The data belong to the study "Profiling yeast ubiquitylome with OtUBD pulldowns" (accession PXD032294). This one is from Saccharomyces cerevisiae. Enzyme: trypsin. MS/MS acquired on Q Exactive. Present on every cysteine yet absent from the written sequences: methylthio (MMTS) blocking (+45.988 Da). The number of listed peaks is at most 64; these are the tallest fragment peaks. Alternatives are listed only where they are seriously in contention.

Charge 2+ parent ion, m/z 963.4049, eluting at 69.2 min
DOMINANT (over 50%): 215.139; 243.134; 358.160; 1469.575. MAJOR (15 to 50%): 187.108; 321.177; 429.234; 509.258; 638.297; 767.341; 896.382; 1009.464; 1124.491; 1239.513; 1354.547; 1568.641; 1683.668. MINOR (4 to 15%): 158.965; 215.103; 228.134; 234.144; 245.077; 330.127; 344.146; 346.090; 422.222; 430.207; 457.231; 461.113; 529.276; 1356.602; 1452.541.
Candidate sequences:
  LEDVDDDDIEEESTSSK [confident]
Molecular formula: C76H120N18O40
Mass error: +2.2 ppm
Backbone bonds with an ion: 14 of 16
Marked peaks: 187.108 (int. DV-CO), 215.103 (int. DV), 215.139 (a_2), 234.144 (y_2), 243.134 (b_2), 245.077 (int. ED), 321.177 (y_3), 330.127 (int. DVD), 344.146 (int. EDV), 346.090 (int. DDD), 358.160 (b_3), 422.222 (y_4), 429.234 (a_4), 457.231 (b_4), 461.113 (int. DDDD), 509.258 (y_5), 638.297 (y_6), 767.341 (y_7), 896.382 (y_8), 1009.464 (y_9), 1124.491 (y_10), 1239.513 (y_11), 1354.547 (y_12), 1452.541 (y_13-NH3), 1469.575 (y_13), 1568.641 (y_14), 1683.668 (y_15)